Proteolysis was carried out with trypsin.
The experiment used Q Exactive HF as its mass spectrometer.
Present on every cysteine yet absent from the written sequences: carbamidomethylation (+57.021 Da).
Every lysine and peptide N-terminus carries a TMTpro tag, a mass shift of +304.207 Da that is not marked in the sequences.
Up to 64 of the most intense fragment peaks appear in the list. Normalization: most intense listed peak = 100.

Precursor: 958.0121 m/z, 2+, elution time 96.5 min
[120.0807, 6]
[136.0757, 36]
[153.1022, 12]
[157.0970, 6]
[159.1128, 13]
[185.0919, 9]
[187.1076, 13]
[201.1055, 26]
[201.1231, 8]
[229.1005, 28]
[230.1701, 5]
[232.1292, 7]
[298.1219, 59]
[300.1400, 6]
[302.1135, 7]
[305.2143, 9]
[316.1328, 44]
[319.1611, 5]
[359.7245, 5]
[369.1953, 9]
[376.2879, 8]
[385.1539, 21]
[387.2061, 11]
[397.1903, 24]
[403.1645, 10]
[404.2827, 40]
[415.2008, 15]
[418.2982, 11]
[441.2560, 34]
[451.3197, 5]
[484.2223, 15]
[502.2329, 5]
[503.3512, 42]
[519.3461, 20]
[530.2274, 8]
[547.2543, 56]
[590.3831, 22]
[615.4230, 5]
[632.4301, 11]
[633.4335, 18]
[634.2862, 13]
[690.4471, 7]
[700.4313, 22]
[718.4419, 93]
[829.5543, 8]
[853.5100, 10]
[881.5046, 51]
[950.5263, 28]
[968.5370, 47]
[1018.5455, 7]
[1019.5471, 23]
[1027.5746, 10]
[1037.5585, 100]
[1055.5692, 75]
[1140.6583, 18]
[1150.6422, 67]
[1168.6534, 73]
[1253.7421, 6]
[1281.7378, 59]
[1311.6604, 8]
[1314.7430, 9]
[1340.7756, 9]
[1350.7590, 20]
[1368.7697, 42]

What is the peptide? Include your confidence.
VVSQYSSLLSPMSVN (99%)

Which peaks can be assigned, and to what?
Y immonium: 136.0757
internal SP-CO: 157.0970
internal VS-CO: 159.1128
internal SP: 185.0919
internal VS: 187.1076
internal PM-CO: 201.1055
internal SL: 201.1231
internal PM: 229.1005
y2: 232.1292
internal SPM-H2O: 298.1219
intact tag: 305.2143
internal SPM: 316.1328
y3: 319.1611
a1: 376.2879
internal SPMS: 403.1645
b1: 404.2827
internal PMSV: 415.2008
b2: 503.3512
y5-NH3: 530.2274
y5: 547.2543
b3: 590.3831
y6: 634.2862
a4: 690.4471
b4-H2O: 700.4313
b4: 718.4419
a5: 853.5100
b5: 881.5046
b6-H2O: 950.5263
b6: 968.5370
a7: 1027.5746
b7-H2O: 1037.5585
b7: 1055.5692
a8: 1140.6583
b8-H2O: 1150.6422
b8: 1168.6534
a9: 1253.7421
b9: 1281.7378
a10: 1340.7756
b10-H2O: 1350.7590
b10: 1368.7697